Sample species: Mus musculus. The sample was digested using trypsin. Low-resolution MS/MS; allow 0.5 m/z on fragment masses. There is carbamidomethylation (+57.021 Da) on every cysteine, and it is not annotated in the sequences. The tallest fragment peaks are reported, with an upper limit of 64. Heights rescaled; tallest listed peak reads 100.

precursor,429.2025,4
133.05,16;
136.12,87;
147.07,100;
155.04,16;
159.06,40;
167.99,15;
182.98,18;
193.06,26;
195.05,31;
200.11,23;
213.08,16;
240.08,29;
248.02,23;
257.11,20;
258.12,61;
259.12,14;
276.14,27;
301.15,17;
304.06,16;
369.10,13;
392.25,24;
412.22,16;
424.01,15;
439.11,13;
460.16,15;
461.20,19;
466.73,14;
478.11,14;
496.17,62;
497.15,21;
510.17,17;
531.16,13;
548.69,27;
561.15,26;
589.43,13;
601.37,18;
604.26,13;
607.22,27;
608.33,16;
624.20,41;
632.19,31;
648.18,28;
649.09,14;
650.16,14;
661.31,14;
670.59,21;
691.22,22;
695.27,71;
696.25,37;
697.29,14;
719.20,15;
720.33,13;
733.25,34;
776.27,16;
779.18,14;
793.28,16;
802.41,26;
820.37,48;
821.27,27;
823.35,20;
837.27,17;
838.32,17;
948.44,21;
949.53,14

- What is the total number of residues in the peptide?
  It contains 15 residues.

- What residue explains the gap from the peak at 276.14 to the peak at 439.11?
  The spacing comes out at 162.97. That corresponds to tyrosine (Y), residue mass 163.06.

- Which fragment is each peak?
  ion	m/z
immonium Y	136.12
y(1)	147.07
b(2)	159.06
y(2)-H2O	258.12
y(2)	276.14
y(7)++	412.22
y(3)	439.11
y(4)	496.17
y(4) isotope	497.15
b(9)++	510.17
b(5)	604.26
y(5)-NH3	607.22
y(5)	624.20
a(6)	691.22
y(6)	695.27
y(6) isotope	696.25
b(6)	719.20
y(7)	823.35

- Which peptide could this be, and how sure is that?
  ASCERDATKAQGYEK
Estimated probability: 0.99

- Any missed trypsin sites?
  2 altogether: after R5 and K9.

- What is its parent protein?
  Complement factor B (Cfb, P04186), residues 651 to 665 (not unique: other genes encoding it, 1).

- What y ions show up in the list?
  y1, y2, y3, y4, y5, y6 and y7.